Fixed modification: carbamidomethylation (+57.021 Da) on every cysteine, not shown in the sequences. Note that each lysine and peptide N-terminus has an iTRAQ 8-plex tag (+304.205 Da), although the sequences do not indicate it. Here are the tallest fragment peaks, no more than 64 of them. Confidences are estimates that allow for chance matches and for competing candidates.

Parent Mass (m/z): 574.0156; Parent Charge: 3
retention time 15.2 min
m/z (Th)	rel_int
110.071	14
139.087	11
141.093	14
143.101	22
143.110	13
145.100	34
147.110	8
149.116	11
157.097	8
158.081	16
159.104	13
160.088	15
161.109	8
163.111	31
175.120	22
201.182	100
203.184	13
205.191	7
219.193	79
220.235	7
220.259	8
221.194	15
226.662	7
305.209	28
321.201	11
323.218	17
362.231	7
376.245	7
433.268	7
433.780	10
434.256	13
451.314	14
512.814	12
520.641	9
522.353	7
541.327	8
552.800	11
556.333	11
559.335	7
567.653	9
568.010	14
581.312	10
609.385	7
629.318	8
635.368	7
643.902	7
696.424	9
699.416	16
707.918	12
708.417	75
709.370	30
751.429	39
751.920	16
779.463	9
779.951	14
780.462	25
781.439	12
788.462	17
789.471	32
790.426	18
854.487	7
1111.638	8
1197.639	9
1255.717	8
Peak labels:
m/z 451.314: y(1) +K
m/z 522.353: y(2) +A
m/z 609.385: y(3) +S
m/z 696.424: y(4) +S
m/z 854.487: y(6) +GT
m/z 643.902: y(7)^2 +K
m/z 434.256: b(1) +E
m/z 433.780: b(2)^2 +K
m/z 512.814: b(4)^2 +GT
m/z 1111.638: b(5) +S
m/z 556.333: b(5)^2
m/z 635.368: b(7)^2 +SA
m/z 779.463: y(5)-H2O
m/z 568.010: prec-H2O^3
Peptide matches:
  EKGTSSAK (prob. 90%)
PTMs: only the fixed ones; Elemental formula: C53[13C]21H130N19[15N]3O23; Backbone bonds with an ion: 6 of 7; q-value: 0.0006; Protein match: Alpha-taxilin (C7M84_023525, A0A423U3L3); Location: 541-548; Organism: Penaeus vannamei; Measured neutral mass: 1719.025 Da; Residues the ladder does not order: G3-T4

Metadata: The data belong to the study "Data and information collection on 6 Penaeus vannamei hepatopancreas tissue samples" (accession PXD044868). The sample was sourced from Penaeus vannamei. The sample: material: hepatopancreas; treatment: white spot syndrome virus infection; time: 12 h post infection. The digestion used trypsin. For these measurements the instrument was Q Exactive HF.